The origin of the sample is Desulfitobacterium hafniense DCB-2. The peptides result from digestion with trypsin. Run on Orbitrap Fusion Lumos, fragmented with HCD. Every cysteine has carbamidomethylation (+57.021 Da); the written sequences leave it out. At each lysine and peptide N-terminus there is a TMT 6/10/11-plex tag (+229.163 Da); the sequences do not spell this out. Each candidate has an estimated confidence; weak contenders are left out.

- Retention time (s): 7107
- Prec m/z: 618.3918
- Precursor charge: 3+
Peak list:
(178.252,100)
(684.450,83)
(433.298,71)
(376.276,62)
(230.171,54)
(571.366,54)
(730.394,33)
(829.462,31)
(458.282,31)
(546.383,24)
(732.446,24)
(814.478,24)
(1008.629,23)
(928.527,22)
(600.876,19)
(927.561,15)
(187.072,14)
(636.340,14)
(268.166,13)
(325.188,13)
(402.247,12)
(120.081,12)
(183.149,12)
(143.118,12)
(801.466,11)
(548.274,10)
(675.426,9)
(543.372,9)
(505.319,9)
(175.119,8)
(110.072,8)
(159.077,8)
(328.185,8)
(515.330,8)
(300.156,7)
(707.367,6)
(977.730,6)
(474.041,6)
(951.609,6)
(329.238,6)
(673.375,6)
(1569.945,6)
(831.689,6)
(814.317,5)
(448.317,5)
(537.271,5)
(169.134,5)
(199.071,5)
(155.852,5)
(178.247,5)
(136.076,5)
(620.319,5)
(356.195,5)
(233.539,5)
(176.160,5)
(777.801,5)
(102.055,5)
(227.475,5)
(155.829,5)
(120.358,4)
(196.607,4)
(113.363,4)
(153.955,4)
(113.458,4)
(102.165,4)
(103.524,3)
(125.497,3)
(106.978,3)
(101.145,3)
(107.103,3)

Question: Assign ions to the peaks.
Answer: 376.276: y1, 433.298: y2, 546.383: y3, 675.426: y4, 732.446: y5, 329.238: b1, 458.282: b2, 571.366: b3, 684.450: b4, 951.609: b7, 1008.629: b8, 543.372: a3, 268.166: int. PLG, 300.156: int. LGE, 325.188: int. PLGG, 102.055: E immonium, 230.171: intact tag

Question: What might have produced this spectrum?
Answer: VQ[Deamidated]IIPLGGLGEIGK
Match confidence: 99%